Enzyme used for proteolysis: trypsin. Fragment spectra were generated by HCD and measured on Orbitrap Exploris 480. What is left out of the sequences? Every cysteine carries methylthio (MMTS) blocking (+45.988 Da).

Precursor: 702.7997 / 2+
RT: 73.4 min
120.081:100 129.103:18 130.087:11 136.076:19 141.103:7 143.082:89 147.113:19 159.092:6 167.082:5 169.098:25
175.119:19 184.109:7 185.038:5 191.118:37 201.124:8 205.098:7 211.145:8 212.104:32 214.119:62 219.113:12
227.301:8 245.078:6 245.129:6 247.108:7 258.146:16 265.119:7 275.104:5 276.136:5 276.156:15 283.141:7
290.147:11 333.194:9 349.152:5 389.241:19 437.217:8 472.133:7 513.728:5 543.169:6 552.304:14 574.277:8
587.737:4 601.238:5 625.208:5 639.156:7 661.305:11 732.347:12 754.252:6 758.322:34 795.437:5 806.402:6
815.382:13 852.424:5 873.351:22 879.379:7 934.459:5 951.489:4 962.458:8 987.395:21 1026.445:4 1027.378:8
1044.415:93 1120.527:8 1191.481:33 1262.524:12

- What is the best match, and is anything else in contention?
  - AAAFGNDGCYLEK: firm

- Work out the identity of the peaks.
  120.081 imm(F), 129.103 y(1)-H2O, 130.087 y(1)-NH3, 136.076 imm(Y), 143.082 b(2), 147.113 y(1), 191.118 AF-CO internal, 205.098 FG internal, 214.119 b(3), 219.113 AF internal, 258.146 y(2)-H2O, 276.136 AFG internal, 276.156 y(2), 389.241 y(3), 552.304 y(4), 587.737 y(10)-NH3++, 758.322 y(6), 873.351 y(7), 987.395 y(8), 1044.415 y(9), 1191.481 y(10), 1262.524 y(11)

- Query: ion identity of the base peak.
  The ion imm(F) accounts for m/z 120.081: the immonium ion of phenylalanine.

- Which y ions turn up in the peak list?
  y1, y2, y3, y4, y6, y7, y8, y9, y10 and y11.

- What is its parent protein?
  Biotin carboxylase, chloroplastic (CAC2, O04983), residues 261 to 273 (not unique: other genes encoding it, 3).